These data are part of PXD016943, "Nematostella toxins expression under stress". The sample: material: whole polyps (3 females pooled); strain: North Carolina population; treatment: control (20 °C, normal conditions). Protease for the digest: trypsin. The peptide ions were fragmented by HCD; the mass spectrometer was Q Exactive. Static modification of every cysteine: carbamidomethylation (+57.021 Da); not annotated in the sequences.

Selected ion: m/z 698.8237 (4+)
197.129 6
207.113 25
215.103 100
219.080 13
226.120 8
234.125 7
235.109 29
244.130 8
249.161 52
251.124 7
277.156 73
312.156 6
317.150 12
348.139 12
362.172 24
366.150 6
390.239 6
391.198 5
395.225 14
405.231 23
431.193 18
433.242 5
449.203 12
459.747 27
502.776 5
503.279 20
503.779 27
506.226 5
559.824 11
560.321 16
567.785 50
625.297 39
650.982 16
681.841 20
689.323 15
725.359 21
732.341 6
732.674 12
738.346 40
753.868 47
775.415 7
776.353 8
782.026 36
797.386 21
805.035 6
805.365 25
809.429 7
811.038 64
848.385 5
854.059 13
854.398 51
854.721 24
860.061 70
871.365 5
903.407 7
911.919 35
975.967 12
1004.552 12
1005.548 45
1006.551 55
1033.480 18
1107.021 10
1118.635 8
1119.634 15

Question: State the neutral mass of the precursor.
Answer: 2791.266 Da; that is (m/z − 1.00728) times 4.

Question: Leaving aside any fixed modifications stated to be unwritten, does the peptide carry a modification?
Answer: No, nothing to report.

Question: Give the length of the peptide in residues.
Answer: 24 residues.

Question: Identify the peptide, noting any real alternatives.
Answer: DVFSMFDKDNSGSIDTDELRDVMR
Posterior probability: 0.99

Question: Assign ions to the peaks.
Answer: y3 (405.231) | y6^2+ (395.225) | y7^2+ (459.747) | y9^2+ (567.785) | y10^2+ (625.297) | y11^2+ (681.841) | y12^2+ (725.359) | y13^2+ (753.868) | y14^2+ (797.386) | y15^2+ (854.398) | y16^2+ (911.919) | y17^2+ (975.967) | y17^3+ (650.982) | y18^2+ (1033.480) | y18^3+ (689.323) | y19^2+ (1107.021) | y19^3+ (738.346) | y20^3+ (782.026) | y21^3+ (811.038) | y22^3+ (860.061) | b2 (215.103) | b3 (362.172) | b4 (449.203) | y16-NH3^2+ (903.407) | b4-H2O (431.193) | FS-CO internal (207.113) | SM internal (219.080) | FS internal (235.109) | DK internal (244.130) | FSM-H2O internal (348.139) | FSM internal (366.150) | FDK internal (391.198) | FDKD internal (506.226)

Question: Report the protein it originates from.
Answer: EF-hand domain-containing protein (NEMVEDRAFT_v1g247005, A7SRU9), residues 11 to 34.

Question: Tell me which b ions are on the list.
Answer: b2, b3 and b4.

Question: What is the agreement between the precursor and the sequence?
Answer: The calculated m/z is 698.8180, so the error is +8.2 ppm.